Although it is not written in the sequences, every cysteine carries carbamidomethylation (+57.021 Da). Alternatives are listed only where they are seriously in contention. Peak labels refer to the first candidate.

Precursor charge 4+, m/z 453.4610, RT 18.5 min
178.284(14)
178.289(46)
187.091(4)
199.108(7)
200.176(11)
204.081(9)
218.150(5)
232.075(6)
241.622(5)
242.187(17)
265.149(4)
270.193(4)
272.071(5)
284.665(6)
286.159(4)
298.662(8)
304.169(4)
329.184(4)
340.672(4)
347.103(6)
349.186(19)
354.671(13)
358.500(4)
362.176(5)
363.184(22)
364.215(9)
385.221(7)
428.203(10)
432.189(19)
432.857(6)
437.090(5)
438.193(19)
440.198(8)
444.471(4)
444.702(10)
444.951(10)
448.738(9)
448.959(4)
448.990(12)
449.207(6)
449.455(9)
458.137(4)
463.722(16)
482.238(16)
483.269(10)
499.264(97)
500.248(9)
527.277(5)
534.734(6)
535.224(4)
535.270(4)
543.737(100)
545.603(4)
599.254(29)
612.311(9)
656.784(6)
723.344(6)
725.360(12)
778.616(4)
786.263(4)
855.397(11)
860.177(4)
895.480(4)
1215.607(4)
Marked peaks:
- CA-CO internal, 204.081
- y2, 218.150
- CA internal, 232.075
- b4-NH3++, 241.622
- b2, 270.193
- b5++, 298.662
- y3-NH3, 329.184
- CAD internal, 347.103
- b6-NH3++, 354.671
- y6-NH3++, 362.176
- b6++, 363.184
- b3, 385.221
- y7++, 428.203
- y11+++, 438.193
- precursor-H2O++++, 448.959
- precursor-NH3++++, 449.207
- precursor-NH3++++ iso1, 449.455
- y8++, 463.722
- b4-NH3, 482.238
- y4, 483.269
- b4, 499.264
- y9-H2O++, 534.734
- y9-NH3++, 535.224
- y9++, 543.737
- y10-H2O++, 599.254
- y5, 612.311
- y11++, 656.784
- y6-NH3, 723.344
- b6, 725.360
- y7, 855.397
Candidate sequences:
  LRDNPECADQEHQAK (0.99)
Chemical formula: C72H115N25O28S
Precursor mass error: +4.7 ppm
Intensity explained: 62%
Cleavages seen: 10 of 14
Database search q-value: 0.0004
Protein: Phosphoribosylformylglycinamidine synthase (purL, Q8XA46)
Position in protein: 995-1009

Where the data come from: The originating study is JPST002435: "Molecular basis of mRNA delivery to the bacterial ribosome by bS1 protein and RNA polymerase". Sample from Escherichia coli. The study examines how the 30S ribosomal subunit is recruited to mRNAs by ribosomal protein bS1 and RNA polymerase, combining cryo-EM, single-molecule fluorescence and whole-cell cross-linking mass spectrometry. These runs are peptide size-exclusion fractions of one cross-linked E. coli sample enriched by RNA polymerase (RpoB) pull-down, each injected once or twice. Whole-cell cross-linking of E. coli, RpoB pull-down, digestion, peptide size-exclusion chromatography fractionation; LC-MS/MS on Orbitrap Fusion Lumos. The sample: fraction: peptide SEC fraction 11. Digestion enzyme: trypsin. MS2 spectra: HCD, acquired on Orbitrap Fusion Lumos.